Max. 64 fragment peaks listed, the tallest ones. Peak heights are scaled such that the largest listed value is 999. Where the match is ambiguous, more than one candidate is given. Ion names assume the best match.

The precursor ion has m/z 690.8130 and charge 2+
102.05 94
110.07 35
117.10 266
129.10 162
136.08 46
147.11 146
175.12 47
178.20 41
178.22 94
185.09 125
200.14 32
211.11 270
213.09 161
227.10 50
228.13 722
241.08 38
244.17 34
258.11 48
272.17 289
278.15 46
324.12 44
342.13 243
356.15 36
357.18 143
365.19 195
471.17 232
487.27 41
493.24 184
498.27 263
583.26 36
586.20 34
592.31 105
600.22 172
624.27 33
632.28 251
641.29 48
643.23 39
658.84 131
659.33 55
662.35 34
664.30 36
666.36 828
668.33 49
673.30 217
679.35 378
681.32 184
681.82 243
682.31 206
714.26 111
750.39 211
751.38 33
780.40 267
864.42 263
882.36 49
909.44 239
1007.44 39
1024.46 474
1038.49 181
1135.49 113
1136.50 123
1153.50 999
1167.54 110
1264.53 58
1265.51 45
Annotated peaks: 147.11 y1+ | 278.15 y2+ | 365.19 y3+ | 493.24 y4+ | 592.31 y5+ | 679.35 y6+ | 750.39 y7+ | 864.42 y8+ | 1024.46 y9+ | 1153.50 y10+ | 641.29 y11++ | 228.13 b2+ | 357.18 b3+ | 129.10 y1-H2O+ | 1007.44 y9-NH3+ | 1135.49 y10-H2O+ | 1264.53 y11-NH3+ | 632.28 y11-H2O++ | 211.11 b2-NH3+ | 200.14 a2+ | 681.82 parent-H2O++ | 682.31 parent-NH3++ | 258.11 int QE | 102.05 immonium E | 751.38 y7+ 13C | 1136.50 y10-H2O+ 13C
Top candidate: VQEC[Carbamidomethyl]NASVQSMK
Conf.: probable
Molecular formula: C54H93N17O21S2
Monoisotopic mass: 1379.6173 Da
Mass error: -4.3 ppm
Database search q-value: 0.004
Neutral mass: 1379.611 Da
Order not fixed by the main ion series: none

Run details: Acquisition details: instrument Orbitrap Fusion ETD, fragmentation HCD. Material: synthetic peptides.